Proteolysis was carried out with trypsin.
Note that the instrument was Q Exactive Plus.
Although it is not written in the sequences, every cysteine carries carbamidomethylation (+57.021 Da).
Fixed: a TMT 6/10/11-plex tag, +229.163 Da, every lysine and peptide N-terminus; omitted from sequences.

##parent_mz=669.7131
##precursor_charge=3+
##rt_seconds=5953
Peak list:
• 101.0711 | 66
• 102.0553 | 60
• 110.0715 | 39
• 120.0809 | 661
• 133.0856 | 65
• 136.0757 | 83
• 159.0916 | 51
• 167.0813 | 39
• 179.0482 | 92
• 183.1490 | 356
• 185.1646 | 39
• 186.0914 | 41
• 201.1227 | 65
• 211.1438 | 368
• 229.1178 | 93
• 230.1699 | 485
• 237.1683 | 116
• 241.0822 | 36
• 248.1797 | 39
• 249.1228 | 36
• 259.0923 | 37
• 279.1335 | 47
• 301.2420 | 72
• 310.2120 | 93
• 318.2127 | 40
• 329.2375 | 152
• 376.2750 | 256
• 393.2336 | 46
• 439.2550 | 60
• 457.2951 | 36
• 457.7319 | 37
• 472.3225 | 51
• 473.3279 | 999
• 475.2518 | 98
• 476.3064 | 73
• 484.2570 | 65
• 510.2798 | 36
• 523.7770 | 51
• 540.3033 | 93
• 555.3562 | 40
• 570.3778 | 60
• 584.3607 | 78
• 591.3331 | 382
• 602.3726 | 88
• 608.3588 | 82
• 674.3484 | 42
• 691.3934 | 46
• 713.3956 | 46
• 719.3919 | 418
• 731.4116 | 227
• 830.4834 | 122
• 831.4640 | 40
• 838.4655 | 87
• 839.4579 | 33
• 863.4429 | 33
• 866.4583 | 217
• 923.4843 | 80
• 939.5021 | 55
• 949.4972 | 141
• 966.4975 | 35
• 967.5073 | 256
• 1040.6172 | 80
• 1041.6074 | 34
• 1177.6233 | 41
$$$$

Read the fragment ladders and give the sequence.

Since the precursor at m/z 669.7131 has charge 3+, its neutral mass is 2006.117 Da.

From the C-terminus, the y series, with water plus one proton (19.018) as its origin:
y1 376.2750: +357.2572 = K(+229.16)
y2 473.3279: +97.0529 = P
y3 602.3726: +129.0447 = E
y4 731.4116: +129.0390 = E
y5 830.4834: +99.0718 = V
y7 1040.6172: +210.1338 = a gap consistent with L/I + P
Last y ion to MH+: 966.51 = a gap, left open

b-ion ladder, read starting at the N-terminus, from a single proton (1.007):
b1 329.2375: +328.2302 = V with the terminal +229.16
b2 476.3064: +147.0689 = F
b3 591.3331: +115.0267 = D
b4 719.3919: +128.0588 = Q
b5 866.4583: +147.0664 = F
b6 967.5073: +101.0490 = T

Sequence with mass gaps: VFDQFT<210.1338>VEEPK.

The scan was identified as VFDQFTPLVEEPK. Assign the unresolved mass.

Gap 210.1338 -> PL (210.137)
Calculated mass 2006.113 Da; observed 2006.117 Da.

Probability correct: 0.99
Assigned peaks: 376.2750 y1, 473.3279 y2, 237.1683 y2++, 602.3726 y3, 731.4116 y4, 830.4834 y5, 1040.6172 y7, 329.2375 b1, 476.3064 b2, 591.3331 b3, 719.3919 b4, 866.4583 b5, 967.5073 b6, 584.3607 y3-H2O, 713.3956 y4-H2O, 949.4972 b6-H2O, 301.2420 a1, 691.3934 a4, 838.4655 a5, 183.1490 int. PL-CO, 201.1227 int. VE-CO, 211.1438 int. PL, 229.1178 int. VE, 241.0822 int. EE-H2O, 249.1228 int. FT, 259.0923 int. EE, 310.2120 int. PLV, 439.2550 int. PLVE, 101.0711 imm. Q, 102.0553 imm. E, 120.0809 imm. F, 230.1699 intact tag